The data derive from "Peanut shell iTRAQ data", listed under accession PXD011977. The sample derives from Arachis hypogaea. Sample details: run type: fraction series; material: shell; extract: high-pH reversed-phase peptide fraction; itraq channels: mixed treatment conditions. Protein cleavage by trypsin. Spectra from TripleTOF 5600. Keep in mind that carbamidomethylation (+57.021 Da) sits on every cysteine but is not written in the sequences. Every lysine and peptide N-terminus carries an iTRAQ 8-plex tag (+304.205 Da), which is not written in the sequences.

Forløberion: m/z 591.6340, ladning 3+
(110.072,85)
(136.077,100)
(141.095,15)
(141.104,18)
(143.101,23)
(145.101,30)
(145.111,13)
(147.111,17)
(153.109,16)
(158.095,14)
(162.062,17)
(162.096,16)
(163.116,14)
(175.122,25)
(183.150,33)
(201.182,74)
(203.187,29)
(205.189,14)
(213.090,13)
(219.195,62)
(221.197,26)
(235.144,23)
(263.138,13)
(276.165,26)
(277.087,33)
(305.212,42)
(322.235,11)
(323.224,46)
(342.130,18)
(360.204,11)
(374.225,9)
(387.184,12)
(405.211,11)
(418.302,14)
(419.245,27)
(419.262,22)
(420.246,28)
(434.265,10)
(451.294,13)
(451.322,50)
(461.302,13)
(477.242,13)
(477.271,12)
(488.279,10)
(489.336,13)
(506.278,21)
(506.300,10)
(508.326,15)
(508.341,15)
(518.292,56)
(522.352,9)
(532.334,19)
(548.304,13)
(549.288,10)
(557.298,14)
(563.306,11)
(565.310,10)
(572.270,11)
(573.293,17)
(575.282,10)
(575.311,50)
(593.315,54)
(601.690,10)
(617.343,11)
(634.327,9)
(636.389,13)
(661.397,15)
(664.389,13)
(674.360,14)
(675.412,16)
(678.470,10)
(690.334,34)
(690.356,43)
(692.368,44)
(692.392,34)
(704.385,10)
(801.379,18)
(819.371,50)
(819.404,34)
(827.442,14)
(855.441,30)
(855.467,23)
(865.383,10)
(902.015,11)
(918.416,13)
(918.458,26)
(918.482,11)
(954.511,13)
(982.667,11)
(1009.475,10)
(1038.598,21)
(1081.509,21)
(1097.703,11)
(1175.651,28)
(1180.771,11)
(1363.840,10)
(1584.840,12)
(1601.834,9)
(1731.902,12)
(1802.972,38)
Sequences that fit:
  NSSVYVEGDIETR [confident]
Modified residues: only the fixed ones
Ion assignments: 175.12 -> y1 | 276.17 -> y2 | 405.21 -> y3 | 518.29 -> y4 | 690.33 -> y6 | 819.37 -> y7 | 918.46 -> y8 | 1081.51 -> y9 | 419.26 -> b1 | 506.28 -> b2 | 593.32 -> b3 | 692.39 -> b4 | 855.44 -> b5 | 954.51 -> b6 | 158.10 -> y1-NH3 | 801.38 -> y7-H2O | 488.28 -> b2-H2O | 575.31 -> b3-H2O | 674.36 -> b4-H2O | 565.31 -> a3 | 664.39 -> a4 | 136.08 -> imm(Y) | 305.21 -> cleaved tag